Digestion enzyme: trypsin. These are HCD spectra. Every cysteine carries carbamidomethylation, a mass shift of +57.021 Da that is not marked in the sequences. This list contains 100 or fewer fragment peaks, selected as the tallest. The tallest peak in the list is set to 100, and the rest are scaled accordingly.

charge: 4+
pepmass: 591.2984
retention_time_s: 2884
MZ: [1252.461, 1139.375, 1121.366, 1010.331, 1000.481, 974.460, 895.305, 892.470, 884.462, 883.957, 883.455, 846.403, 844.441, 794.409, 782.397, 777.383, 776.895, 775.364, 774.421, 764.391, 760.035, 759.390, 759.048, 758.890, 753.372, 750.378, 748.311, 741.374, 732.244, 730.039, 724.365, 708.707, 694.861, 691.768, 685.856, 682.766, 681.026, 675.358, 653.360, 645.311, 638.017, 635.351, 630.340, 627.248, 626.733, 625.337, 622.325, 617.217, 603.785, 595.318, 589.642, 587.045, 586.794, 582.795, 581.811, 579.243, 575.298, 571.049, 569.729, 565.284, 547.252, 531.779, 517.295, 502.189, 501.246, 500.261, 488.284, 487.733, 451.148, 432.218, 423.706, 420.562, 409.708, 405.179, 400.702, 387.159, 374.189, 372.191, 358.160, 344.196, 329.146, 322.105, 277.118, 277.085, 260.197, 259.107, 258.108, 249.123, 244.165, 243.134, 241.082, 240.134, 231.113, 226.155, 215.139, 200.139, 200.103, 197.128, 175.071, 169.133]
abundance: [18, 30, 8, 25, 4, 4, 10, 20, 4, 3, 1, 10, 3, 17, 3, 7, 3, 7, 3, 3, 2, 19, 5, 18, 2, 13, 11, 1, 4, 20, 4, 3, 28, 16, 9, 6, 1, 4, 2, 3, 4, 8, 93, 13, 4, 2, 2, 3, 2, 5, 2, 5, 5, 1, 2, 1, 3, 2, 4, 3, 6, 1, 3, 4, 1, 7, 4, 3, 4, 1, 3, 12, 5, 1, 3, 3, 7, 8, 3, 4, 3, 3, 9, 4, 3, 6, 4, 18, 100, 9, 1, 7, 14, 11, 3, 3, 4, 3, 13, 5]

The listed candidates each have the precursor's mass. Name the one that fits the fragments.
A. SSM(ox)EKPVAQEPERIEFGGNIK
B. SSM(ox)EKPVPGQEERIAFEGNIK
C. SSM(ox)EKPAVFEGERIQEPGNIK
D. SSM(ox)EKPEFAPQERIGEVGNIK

Result: A, SSM(ox)EKPVAQEPERIEFGGNIK.

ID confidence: 0.99
Fragment matches:
PV-CO internal: 169.13
b2: 175.07
PV internal: 197.13
AQ internal: 200.10
IE-CO internal: 215.14
KP internal: 226.16
IE internal: 243.13
EF-CO internal: 249.12
b3-CH4SO: 258.11
EF-H2O internal: 259.11
y2: 260.20
M(ox)E internal: 277.09
EF internal: 277.12
b3: 322.11
AQE internal: 329.15
y7-NH3²⁺: 374.19
M(ox)EK internal: 405.18
y11³⁺: 420.56
b8²⁺: 423.71
b4: 451.15
b9²⁺: 487.73
y5: 488.28
y9²⁺: 517.30
precursor-CH4SO⁴⁺: 575.30
b5: 579.24
y10²⁺: 581.81
precursor-H2O⁴⁺: 586.79
precursor-NH3⁴⁺: 587.05
y16³⁺: 595.32
y11²⁺: 630.34
y6: 635.35
y17³⁺: 638.02
y18³⁺: 681.03
y12-H2O²⁺: 685.86
y12²⁺: 694.86
y19³⁺: 730.04
y13-NH3²⁺: 750.38
y13²⁺: 758.89
y20³⁺: 759.05
y13²⁺ 13C: 759.39
y7: 764.39
b7: 775.36
y14²⁺: 794.41
b8: 846.40
y16-H2O²⁺: 883.46
y16-NH3²⁺: 883.96
y16-NH3²⁺ 13C: 884.46
y16²⁺: 892.47
b9: 974.46